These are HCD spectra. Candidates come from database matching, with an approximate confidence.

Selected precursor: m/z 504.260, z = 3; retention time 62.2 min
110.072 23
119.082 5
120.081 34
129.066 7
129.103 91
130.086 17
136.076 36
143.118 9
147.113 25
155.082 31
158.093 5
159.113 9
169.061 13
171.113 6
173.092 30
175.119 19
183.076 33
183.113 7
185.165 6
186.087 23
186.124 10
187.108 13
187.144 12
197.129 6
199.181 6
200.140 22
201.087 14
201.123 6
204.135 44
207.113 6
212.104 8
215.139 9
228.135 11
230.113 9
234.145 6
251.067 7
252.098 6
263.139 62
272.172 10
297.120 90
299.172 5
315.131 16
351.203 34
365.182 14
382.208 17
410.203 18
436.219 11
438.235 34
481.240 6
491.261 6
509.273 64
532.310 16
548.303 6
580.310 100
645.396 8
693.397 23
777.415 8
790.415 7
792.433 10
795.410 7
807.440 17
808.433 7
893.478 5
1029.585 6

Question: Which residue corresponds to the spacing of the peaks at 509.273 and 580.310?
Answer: The step is 71.037; alanine (A) has residue mass 71.037 and matches it.

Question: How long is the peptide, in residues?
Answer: It contains 14 residues.

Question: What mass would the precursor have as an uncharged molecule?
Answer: The expression (m/z − 1.00728) × 3 evaluates to 1509.758 Da.

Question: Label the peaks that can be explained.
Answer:
120.081 → imm. F
129.103 → y1-18
130.086 → y1-17
147.113 → y1
158.093 → internal AN-28
173.092 → a2
183.076 → b2-18
186.087 → internal AN
186.124 → y2-18
187.108 → y2-17
200.140 → internal NL-28
201.087 → b2
204.135 → y2
212.104 → internal AAS-18
228.135 → internal NL
230.113 → internal AAS
297.120 → internal EAN-18
299.172 → internal ANL
315.131 → internal EAN
351.203 → y3
438.235 → y4
491.261 → y5-18
509.273 → y5
580.310 → y6
693.397 → y7
790.415 → y8-17
807.440 → y8

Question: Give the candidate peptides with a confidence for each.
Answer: EAFREANLAASFGK (confidence 99%)